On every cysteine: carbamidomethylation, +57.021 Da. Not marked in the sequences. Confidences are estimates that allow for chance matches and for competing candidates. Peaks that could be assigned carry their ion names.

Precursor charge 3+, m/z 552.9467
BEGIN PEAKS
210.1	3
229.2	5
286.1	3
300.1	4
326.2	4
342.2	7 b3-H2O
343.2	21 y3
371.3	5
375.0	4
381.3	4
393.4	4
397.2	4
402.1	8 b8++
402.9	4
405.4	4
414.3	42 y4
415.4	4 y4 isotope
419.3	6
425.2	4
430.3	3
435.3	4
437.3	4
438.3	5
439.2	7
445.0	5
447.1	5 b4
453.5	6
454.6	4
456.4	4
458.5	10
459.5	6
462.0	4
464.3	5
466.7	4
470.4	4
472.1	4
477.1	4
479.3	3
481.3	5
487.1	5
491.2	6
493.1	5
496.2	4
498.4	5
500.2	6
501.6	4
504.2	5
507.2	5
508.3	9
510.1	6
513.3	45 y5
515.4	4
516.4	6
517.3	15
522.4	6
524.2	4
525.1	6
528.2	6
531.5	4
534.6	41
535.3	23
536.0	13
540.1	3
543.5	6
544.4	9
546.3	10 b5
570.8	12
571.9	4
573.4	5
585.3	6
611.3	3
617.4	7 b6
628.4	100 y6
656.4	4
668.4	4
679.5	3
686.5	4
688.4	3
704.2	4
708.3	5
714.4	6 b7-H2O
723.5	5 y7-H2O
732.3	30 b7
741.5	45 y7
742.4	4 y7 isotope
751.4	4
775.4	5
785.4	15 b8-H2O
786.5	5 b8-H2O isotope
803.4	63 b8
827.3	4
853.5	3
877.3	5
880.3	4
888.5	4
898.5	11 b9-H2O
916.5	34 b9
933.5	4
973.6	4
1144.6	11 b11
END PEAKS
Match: M[Oxidation]PDSVADALLDVAPAR (very high)
Modifications: oxidation on M1; Chemical formula: C70H117N19O25S; Explained intensity: 52%; Bonds covered: 10 of 15; Measured neutral mass: 1655.818 Da; Order not shown by the fragments: M1-S4, P14-R16

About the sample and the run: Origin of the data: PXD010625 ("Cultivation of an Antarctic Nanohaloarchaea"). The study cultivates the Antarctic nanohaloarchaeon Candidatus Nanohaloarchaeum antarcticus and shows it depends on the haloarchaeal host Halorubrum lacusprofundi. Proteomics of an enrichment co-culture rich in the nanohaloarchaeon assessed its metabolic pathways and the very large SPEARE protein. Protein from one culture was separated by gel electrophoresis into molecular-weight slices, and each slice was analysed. Recorded for this sample: run type: fraction series; organism: Candidatus Nanohaloarchaeum antarcticus with Halorubrum lacusprofundi (enrichment co-culture); material: cells (whole cell protein extract); extract: SDS-PAGE gel slice, in-gel trypsin digest; fraction: gel slice 175-315 kDa. The protease here was trypsin. Which instrument? Orbitrap Fusion Lumos. Expect fragment mass errors of up to 0.5 m/z.